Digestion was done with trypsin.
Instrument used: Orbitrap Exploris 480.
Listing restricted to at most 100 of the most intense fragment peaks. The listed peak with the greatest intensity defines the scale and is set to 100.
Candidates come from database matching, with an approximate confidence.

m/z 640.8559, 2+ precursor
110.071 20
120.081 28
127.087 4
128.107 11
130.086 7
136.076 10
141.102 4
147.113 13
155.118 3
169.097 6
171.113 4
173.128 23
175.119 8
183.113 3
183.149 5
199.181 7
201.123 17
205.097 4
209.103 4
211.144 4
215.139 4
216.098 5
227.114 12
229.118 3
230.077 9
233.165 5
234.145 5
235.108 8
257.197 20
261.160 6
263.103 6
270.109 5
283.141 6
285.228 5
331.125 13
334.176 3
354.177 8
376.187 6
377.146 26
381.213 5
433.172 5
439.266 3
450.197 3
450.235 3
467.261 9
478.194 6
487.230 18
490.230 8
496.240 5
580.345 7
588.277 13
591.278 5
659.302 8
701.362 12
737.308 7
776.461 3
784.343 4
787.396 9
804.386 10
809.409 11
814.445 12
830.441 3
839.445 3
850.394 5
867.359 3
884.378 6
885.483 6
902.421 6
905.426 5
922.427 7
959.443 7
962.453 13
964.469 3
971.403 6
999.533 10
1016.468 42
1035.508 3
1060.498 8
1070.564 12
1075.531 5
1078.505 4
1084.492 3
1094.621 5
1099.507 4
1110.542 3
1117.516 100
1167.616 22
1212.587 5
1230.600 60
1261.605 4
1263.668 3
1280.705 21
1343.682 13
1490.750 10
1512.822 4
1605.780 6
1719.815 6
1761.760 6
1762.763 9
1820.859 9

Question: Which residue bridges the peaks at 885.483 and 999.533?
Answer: The two peaks differ by 114.050; this matches asparagine (N), residue mass 114.043.

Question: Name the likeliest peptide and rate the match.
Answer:
1. IPANALITPYHA (very high)

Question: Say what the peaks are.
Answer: 227.11 = y2, 487.23 = y4, 588.28 = y5, 701.36 = y6, 814.45 = y7, 885.48 = y8, 999.53 = y9, 1070.56 = y10, 1167.62 = y11, 211.14 = b2, 467.26 = b5, 580.35 = b6, 209.10 = y2-H2O, 450.24 = b5-NH3, 776.46 = b8-H2O, 183.15 = a2, 439.27 = a5, 1280.71 = precursor, 110.07 = immonium H, 136.08 = immonium Y

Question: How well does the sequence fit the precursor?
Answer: A theoretical m/z of 640.8535 puts the error at +3.7 ppm.